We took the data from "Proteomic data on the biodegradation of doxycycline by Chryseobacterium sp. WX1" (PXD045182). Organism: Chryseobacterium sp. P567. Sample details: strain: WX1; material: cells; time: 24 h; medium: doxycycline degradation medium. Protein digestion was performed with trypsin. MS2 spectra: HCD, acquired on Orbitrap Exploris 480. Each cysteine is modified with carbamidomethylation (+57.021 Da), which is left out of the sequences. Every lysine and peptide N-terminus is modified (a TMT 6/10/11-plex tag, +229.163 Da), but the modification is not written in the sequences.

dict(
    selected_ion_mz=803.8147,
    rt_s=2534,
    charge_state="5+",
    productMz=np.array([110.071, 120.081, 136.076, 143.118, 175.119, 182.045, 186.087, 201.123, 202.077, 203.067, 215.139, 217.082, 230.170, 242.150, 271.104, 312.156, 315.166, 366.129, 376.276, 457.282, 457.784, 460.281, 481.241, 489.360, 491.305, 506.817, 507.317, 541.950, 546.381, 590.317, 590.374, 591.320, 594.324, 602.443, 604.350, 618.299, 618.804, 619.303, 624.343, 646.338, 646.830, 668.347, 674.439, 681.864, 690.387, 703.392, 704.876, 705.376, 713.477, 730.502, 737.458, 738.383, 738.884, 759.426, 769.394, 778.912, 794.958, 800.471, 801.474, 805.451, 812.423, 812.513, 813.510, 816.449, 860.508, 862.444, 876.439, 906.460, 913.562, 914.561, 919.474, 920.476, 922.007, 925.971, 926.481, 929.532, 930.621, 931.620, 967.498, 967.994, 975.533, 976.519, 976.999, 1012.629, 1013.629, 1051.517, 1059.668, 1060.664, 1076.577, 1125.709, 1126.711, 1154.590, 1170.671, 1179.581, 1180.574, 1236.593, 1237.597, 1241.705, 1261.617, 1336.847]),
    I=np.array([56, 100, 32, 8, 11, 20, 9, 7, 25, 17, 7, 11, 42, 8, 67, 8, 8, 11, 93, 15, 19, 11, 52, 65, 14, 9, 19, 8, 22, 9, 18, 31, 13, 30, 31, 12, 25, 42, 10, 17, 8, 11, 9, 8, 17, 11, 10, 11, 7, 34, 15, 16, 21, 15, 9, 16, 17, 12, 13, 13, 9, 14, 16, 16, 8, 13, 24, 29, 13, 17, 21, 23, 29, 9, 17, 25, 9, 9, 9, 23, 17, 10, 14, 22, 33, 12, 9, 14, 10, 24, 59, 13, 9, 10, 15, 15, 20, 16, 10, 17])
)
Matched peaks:
  175.119 y1
  668.347 y6
  769.394 y7
  1154.590 y11
  926.481 y23^3
  460.281 b2
  591.320 b3
  690.387 b4
  906.460 b6
  110.071 Imm-H
  120.081 Imm-F
  230.170 intact tag
First choice: VMMVTDFANLDKPDDVVDLFHSANLTGGELHR [strong, 90%]
Monoisotopic mass: 4014.0385 Da
Error: -0.3 ppm
Matched intensity: 18%
Backbone bonds with an ion: 9 of 31
Neutral mass: 4014.037 Da
Probably co-isolated: TAGMLTDMQGIESIQIIK, charge 3, m/z 803.11; its peaks: y1 376.276, y2 489.360, b4 590.317, y3 602.443, y4 730.502, b7 919.474, y6 930.621